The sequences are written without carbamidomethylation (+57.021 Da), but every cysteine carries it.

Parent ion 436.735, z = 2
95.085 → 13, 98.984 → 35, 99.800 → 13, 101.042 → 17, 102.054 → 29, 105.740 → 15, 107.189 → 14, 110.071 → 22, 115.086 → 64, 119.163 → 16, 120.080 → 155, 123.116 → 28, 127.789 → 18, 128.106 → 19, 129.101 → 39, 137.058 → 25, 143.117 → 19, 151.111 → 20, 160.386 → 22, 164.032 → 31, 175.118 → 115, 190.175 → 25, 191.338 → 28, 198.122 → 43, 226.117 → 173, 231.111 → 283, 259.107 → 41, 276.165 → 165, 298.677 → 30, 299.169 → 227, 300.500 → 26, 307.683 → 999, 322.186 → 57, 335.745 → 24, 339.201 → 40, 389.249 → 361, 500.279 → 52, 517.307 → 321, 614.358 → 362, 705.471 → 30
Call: (pyro)-QFPQLTR
Estimated confidence: 0.99
Other contenders: none
Modifications: cyclisation to pyroglutamate on the N-terminus | Share of listed intensity explained: 84% | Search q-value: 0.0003 | Protein: NADH dehydrogenase [ubiquinone] 1 beta subcomplex subunit 2, mitochondrial (NDUFB2, O95178) | Protein positions: 46-52 | Species: Homo sapiens | Order not shown by the fragments: Q1-F2
Assignments:
- 120.08: immonium F
- 175.12: y1
- 198.12: int PQ-CO
- 226.12: int PQ
- 231.11: a2
- 259.11: b2
- 276.17: y2
- 298.68: y5-H2O^2
- 299.17: y5-NH3^2
- 307.68: y5^2
- 339.20: int PQL
- 389.25: y3
- 500.28: y4-NH3
- 517.31: y4
- 614.36: y5

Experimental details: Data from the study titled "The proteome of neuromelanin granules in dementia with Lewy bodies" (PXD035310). The analysed material came from Homo sapiens. Cleaved with trypsin. MS2 spectra: HCD, acquired on Orbitrap Fusion Lumos.